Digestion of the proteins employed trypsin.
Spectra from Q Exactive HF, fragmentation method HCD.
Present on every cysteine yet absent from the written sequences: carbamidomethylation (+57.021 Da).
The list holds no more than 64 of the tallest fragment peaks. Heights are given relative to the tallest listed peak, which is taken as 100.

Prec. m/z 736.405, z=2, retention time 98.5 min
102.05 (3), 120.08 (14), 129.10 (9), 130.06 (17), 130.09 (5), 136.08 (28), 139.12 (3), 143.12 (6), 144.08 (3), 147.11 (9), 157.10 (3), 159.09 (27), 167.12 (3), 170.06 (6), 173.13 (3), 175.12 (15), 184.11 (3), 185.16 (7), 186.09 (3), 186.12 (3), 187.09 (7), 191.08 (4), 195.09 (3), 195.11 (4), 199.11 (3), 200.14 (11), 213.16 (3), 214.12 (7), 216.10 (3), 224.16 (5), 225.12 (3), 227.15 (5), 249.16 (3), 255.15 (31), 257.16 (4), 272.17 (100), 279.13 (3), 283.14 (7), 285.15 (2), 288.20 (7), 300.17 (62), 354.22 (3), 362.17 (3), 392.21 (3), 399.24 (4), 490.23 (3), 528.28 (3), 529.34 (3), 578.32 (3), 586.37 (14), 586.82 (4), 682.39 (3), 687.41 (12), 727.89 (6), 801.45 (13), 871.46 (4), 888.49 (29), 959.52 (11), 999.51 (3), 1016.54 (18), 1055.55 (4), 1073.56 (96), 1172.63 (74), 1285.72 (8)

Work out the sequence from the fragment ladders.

In neutral form, the 2+ precursor at m/z 736.405 has a mass of 1470.795 Da.

The y-ion series, read from the C-terminus, with a start of 19.018 (water plus a proton):
y1 175.12: +156.10 = R
y2 288.20: +113.08 = L/I
y(n) 529.34: +241.14 = a gap (could be L/I + Q, in either order)
y(n) 586.37: +57.03 = G
y(n) 687.41: +101.04 = T
y(n) 801.45: +114.04 = N
y(n) 888.49: +87.04 = S
y(n) 959.52: +71.03 = A
y(n) 1016.54: +57.02 = G
y(n) 1073.56: +57.02 = G
y(n) 1172.63: +99.07 = V
y(n) 1285.72: +113.09 = L/I
Subtracting the last y ion from MH+: 186.08 = W

b ladder (N-terminus first), start = proton (1.007):
b2 300.17: +299.16 = a gap (could be L/I + W, in either order)
b3 399.24: +99.07 = V

That gives WLVGGASNTG[gap 241.14]LR; these steps do not settle the rest. I and L are not distinguished.

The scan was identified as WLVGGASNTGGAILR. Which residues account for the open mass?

GAI accounts for the 241.14 gap (calc. 241.143).
Peptide mass: 1470.794 Da (calculated).

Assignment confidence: 0.99
Labelled peaks: a2 at 272.17, y12 at 1073.56, y13 at 1172.63, b2 at 300.17, y9 at 888.49, immonium W at 159.09, y11 at 1016.54, y1 at 175.12, y6 at 586.37, y8 at 801.45, y7 at 687.41, y10 at 959.52, internal VG-CO at 129.10, y14 at 1285.72, y2 at 288.20, internal VGG at 214.12, internal LV-CO at 185.16, p-NH3 2+ at 727.89, b3 at 399.24, y13 2+ at 586.82, y9-NH3 at 871.46, y12-H2O at 1055.55, y5 at 529.34, y12-H2O 2+ at 528.28, internal NT at 216.10, internal VG at 157.10, internal GGA at 186.09, internal LV at 213.16, y11-NH3 at 999.51, internal VGGA at 285.15